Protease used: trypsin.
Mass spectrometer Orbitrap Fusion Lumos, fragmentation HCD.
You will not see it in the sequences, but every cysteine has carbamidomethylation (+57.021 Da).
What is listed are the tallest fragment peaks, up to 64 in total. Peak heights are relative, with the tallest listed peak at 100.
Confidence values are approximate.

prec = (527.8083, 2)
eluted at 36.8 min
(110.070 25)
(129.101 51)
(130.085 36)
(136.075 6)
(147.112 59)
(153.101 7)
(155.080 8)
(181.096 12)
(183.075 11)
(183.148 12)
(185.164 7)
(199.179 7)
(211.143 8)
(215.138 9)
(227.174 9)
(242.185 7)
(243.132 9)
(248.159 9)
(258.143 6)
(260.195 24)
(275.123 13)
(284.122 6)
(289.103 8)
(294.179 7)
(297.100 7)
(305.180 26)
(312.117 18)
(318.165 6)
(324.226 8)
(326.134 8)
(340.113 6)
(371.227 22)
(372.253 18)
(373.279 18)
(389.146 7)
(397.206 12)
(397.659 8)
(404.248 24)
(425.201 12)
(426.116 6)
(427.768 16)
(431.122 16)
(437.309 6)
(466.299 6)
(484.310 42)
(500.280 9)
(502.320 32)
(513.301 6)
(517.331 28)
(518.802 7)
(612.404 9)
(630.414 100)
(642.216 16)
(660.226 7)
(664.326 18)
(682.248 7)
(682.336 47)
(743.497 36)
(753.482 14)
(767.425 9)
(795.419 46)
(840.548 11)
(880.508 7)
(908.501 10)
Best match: [Glu->pyro-Glu]-EAEIKELLK, likely, 70%
Observed mass: 1053.602 Da
Labelled peaks: 147.112 [y1] | 260.195 [y2] | 373.279 [y3] | 502.320 [y4] | 630.414 [y5] | 743.497 [y6] | 372.253 [y6(2+)] | 183.075 [b2] | 312.117 [b3] | 425.201 [b4] | 682.336 [b6] | 795.419 [b7] | 908.501 [b8] | 129.101 [y1-18] | 130.085 [y1-17] | 242.185 [y2-18] | 484.310 [y4-18] | 612.404 [y5-18] | 427.768 [y7-18(2+)] | 664.326 [b6-18] | 155.080 [a2] | 284.122 [a3] | 397.206 [a4] | 767.425 [a7] | 880.508 [a8] | 518.802 [prec-18(2+)] | 199.179 [int(LL-28)] | 215.138 [int(EI-28)] | 227.174 [int(LL)] | 243.132 [int(EI)] | 258.143 [int(KE)] | 371.227 [int(EIK)]